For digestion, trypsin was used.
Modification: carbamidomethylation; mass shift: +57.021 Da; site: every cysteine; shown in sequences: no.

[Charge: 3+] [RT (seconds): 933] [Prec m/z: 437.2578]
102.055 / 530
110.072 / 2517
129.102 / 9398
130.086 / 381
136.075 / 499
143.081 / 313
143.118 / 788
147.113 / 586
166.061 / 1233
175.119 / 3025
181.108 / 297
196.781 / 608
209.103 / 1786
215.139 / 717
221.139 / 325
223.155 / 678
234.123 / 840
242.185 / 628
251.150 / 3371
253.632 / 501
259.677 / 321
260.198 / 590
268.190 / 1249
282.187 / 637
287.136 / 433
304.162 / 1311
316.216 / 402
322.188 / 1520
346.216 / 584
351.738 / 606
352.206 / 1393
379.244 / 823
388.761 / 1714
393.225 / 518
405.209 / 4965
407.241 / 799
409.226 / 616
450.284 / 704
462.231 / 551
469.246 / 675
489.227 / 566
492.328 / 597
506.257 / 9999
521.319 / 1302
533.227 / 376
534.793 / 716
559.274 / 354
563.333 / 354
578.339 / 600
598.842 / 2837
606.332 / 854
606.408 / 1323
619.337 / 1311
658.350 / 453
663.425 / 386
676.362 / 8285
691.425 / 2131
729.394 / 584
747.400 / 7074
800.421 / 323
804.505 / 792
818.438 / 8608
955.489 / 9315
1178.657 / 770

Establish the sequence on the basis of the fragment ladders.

With m/z 437.2578 and charge 3+, the precursor has a neutral mass of 1308.752 Da.

y ladder (C-terminus first), start = water + proton (19.018):
y1 175.119: +156.101 = R
y2 304.162: +129.043 = E
y3 405.209: +101.047 = T
y4 506.257: +101.048 = T
y5 619.337: +113.080 = L/I
y6 676.362: +57.025 = G
y7 747.400: +71.038 = A
y8 818.438: +71.038 = A
y9 955.489: +137.051 = H
MH+ exceeds the last y ion by 354.27, corresponding to a gap (residues unknown)

With a proton (1.007) as the starting point, the b ladder from the N-terminus reads:
b2 242.185: +241.178 = a gap that fits K + L/I (order open)
b4 492.328: +250.143 = a gap that fits H + L/I (order open)
b ion 691.425: +199.097 = a gap that fits A + Q (order open)
b ion 804.505: +113.080 = L/I

Across the two ladders, b 242.185 to the complement of y 955.489: 113.09 = L/I

What the steps support is [241.178]LHAAGLTTER; they leave the rest open. L = Leu or Ile.

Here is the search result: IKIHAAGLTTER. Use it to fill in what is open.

IK weighs 241.179, for the gap of 241.178.
Peptide mass: 1308.751 Da (calculated).

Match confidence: 99%
What each peak is: 102.055 = immonium E | 110.072 = immonium H | 143.081 = AA internal | 175.119 = y1 | 181.108 = HA-CO internal | 209.103 = HA internal | 215.139 = LT internal | 223.155 = IH-CO internal | 242.185 = b2 | 251.150 = IH internal | 253.632 = y4++ | 282.187 = b5++ | 287.136 = y2-NH3 | 304.162 = y2 | 322.188 = IHA internal | 346.216 = b7++ | 379.244 = KIH internal | 393.225 = IHAA internal | 405.209 = y3 | 450.284 = KIHA internal | 469.246 = y9-H2O++ | 489.227 = y4-NH3 | 492.328 = b4 | 506.257 = y4 | 534.793 = y10++ | 598.842 = y11++ | 619.337 = y5 | 658.350 = y6-H2O | 663.425 = a7 | 676.362 = y6 | 691.425 = b7 | 729.394 = y7-H2O | 747.400 = y7 | 800.421 = y8-H2O | 804.505 = b8 | 818.438 = y8 | 955.489 = y9 | 1178.657 = y11-H2O